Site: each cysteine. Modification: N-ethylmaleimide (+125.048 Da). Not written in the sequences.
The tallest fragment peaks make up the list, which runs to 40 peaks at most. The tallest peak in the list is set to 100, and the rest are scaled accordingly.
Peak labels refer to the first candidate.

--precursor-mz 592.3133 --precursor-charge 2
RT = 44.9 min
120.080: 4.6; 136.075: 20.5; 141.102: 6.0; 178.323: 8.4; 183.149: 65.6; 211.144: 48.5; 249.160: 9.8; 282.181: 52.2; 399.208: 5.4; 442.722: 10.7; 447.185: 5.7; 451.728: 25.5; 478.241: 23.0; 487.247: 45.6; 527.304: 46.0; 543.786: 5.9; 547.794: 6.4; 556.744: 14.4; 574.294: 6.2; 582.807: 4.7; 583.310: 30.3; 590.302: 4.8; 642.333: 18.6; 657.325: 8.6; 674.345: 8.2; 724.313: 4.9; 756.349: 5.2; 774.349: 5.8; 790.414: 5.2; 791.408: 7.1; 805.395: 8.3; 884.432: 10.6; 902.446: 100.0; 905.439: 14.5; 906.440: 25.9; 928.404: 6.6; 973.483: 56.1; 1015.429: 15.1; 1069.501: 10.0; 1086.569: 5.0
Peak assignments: immonium Y 136.075, a2 183.149, b2 211.144, b3 282.181, y7-18(2+) 442.722, int. APYD 447.185, y7(2+) 451.728, y8-18(2+) 478.241, y8(2+) 487.247, y4 527.304, y9(2+) 543.786, precursor-18(2+) 583.310, y5 642.333, b6 657.325, y6 805.395, y7-18 884.432, y7 902.446, y8 973.483, y9 1086.569
Putative IDs:
1. PIAPYDHSRK [99%]
Modified residues: none
Elemental formula: C53H82N16O15
Calculated mass: 1182.6146 Da
Error: -2.1 ppm
Explained intensity: 77%
Cleavages seen: 6 of 9
Specificity: one end was not made by the enzyme
Order not fixed by the main ion series: H7-K10

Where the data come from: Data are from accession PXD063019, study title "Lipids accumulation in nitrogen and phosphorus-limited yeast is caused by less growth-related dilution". The study's record names Yarrowia lipolytica and Rhodotorula toruloides. Conditions of this sample: strain: IFO0880; material: cells; method: label-free data-dependent acquisition, Orbitrap Fusion Lumos. Digested with trypsin. MS/MS fragmentation: HCD.